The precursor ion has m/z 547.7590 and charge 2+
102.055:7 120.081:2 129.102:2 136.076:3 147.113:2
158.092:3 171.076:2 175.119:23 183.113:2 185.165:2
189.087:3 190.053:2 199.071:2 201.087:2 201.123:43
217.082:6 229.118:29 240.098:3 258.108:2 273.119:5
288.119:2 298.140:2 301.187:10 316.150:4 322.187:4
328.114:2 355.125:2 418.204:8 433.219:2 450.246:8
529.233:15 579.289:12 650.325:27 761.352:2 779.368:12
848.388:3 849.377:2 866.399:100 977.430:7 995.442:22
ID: VESEAEQFR
Match confidence: 99%
Runners-up: none in contention
Modifications: none
Monoisotopic mass: 1093.5040 Da
Bonds covered: 8 of 8
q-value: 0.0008
Stretches of unproven order: none
Peak annotations: y1 +R at 175.119 | y2 +F at 322.187 | y3 +Q at 450.246 | y4 +E at 579.289 | y5 +A at 650.325 | y6 +E at 779.368 | y7 +S at 866.399 | y8 +E at 995.442 | b2 +VE at 229.118 | b3 +S at 316.150 | y1-NH3 at 158.092 | y3-NH3 at 433.219 | y6-H2O at 761.352 | y7-H2O at 848.388 | y7-NH3 at 849.377 | y8-H2O at 977.430 | b3-H2O at 298.140 | a2 at 201.123 | internal ES-CO at 189.087 | internal ES-H2O at 199.071 | internal EA at 201.087 | internal ES at 217.082 | internal EQ-H2O at 240.098 | internal EQ at 258.108 | internal SEA at 288.119 | immonium E at 102.055 | immonium F at 120.081

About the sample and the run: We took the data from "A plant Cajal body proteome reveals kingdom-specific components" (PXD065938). In terms of species, the sample is from Nicotiana benthamiana. Recorded for this sample: material: leaf nuclear fractions and isolated Cajal bodies; extract: fluorescence-activated sorted nuclei and particles, crosslink reversed; method: label-free, Orbitrap Exploris 480, top20 HCD; pooled peak list. The sample was digested using trypsin. Charge deconvolution was applied to those fragments whose charge was readable.